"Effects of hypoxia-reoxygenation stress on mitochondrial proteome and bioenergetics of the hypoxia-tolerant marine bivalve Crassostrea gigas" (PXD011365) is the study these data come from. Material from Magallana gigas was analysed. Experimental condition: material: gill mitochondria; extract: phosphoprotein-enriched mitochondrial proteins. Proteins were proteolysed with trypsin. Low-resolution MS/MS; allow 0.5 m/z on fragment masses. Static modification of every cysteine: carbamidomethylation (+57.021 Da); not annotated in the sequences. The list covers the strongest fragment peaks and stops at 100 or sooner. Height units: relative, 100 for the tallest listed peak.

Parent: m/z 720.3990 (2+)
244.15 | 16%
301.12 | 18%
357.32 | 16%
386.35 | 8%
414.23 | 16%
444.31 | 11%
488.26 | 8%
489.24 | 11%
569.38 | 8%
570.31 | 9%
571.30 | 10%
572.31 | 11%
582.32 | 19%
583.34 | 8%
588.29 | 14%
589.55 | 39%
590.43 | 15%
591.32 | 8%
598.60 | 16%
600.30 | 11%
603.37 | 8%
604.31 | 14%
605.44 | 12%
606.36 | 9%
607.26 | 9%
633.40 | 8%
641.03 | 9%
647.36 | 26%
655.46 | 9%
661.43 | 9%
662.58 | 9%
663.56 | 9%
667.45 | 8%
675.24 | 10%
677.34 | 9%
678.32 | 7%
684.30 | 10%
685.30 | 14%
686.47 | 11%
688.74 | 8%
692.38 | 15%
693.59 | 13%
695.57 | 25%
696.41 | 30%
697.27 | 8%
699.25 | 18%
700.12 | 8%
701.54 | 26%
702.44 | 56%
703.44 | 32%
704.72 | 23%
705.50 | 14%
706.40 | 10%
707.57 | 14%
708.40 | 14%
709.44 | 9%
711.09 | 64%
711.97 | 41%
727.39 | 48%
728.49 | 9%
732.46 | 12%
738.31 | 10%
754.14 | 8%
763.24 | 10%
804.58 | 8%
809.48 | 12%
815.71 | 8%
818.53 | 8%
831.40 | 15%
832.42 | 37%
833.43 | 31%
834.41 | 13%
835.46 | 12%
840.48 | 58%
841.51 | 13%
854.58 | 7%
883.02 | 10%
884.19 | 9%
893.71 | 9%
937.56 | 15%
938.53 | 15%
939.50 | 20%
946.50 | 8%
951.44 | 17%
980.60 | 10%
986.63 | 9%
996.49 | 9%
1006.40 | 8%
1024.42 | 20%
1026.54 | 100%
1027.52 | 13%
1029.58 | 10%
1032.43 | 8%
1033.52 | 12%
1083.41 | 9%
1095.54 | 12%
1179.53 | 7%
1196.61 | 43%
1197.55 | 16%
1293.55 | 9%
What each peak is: 1026.54 = y9; 711.09 = prec-H2O++; 840.48 = y7; 727.39 = y6; 1196.61 = y11; 939.50 = y8; 582.32 = b6-H2O; 301.12 = b3; 357.32 = y3; 1197.55 = y11 iso1; 244.15 = b2; 414.23 = b4; 1027.52 = y9 iso1; 841.51 = y7 iso1; 600.30 = b6; 444.31 = y4; 570.31 = y10++; 996.49 = b9; 728.49 = y6 iso1; 386.35 = a4; 1179.53 = y11-NH3
Peptide call: NEGISVLPWSPLK, 99%
Modified residues: none | Formula: C67H106N16O19 | Mass error: +1.0 ppm | Matched intensity: 32% | Bonds covered: 8 of 12 | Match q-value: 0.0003 | Measured neutral mass: 1438.783 Da